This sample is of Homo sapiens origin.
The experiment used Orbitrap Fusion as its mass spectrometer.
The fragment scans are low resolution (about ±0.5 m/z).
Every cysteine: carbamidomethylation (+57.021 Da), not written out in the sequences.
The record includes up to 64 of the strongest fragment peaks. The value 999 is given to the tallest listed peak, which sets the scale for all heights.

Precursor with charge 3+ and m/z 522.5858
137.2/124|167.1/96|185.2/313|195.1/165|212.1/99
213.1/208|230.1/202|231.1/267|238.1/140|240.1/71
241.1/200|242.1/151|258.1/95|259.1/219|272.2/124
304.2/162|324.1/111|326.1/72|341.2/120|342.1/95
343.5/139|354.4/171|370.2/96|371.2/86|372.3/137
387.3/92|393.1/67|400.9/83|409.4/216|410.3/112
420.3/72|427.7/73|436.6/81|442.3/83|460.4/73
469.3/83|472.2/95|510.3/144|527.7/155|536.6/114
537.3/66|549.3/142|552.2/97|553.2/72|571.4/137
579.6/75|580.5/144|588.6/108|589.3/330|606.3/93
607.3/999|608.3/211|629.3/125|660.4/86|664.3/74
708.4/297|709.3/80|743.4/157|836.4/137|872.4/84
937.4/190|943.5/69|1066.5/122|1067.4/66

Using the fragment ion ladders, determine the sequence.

The precursor's neutral mass is 1564.736 Da, given m/z 522.5858 and charge 3+.

The y ions, taken from the C-terminus, build up from water plus a proton (19.018):
y? 185.2: +166.2 = an open gap
y? 272.2: +87.0 = S
y? 409.4: +137.2 = H
y? 510.3: +100.9 = T
y? 607.3: +97.0 = P
y? 708.4: +101.1 = T
y? 836.4: +128.0 = K/Q
y? 937.4: +101.0 = T
y? 1066.5: +129.1 = E
Intact peptide (MH+) less the final y ion: 499.2 = an open gap

From the N-terminus, the b series, with one proton (1.007) as its origin:
b2 259.1: +258.1 = tentatively E + E
b? 629.3: +370.2 = an open gap

Across the two ladders, b 259.1 to the complement of y 1066.5: 241.2 = possibly K/Q + L/I (order not shown)

Putting the steps together: (258.1 Da)(241.2 Da)ET(K/Q)TPTHS(166.2 Da). This is not a full sequence.

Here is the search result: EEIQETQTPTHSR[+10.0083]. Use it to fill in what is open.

EE accounts for the 258.1 gap (calc. 258.085).
IQ accounts for the 241.2 gap (calc. 241.143).
R[+10.0083] accounts for the 166.2 gap (calc. 166.109).
Whole peptide: calculated 1564.736 Da, measured 1564.736.

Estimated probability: 99%
Peak identities: 607.3 y5, 589.3 y5-H2O or y10-NH3++, 185.2 y1, 708.4 y6, 231.1 a2, 259.1 b2, 409.4 y3, 608.3 y5 isotope, 241.1 b2-H2O, 937.4 y8, 304.2 y5++, 510.3 y4, 836.4 y7, 629.3 b5, 272.2 y2, 1066.5 y9, 167.1 y1-H2O, 469.3 y8++, 709.3 y6 isotope, 460.4 y8-H2O++, 1067.4 y9 isotope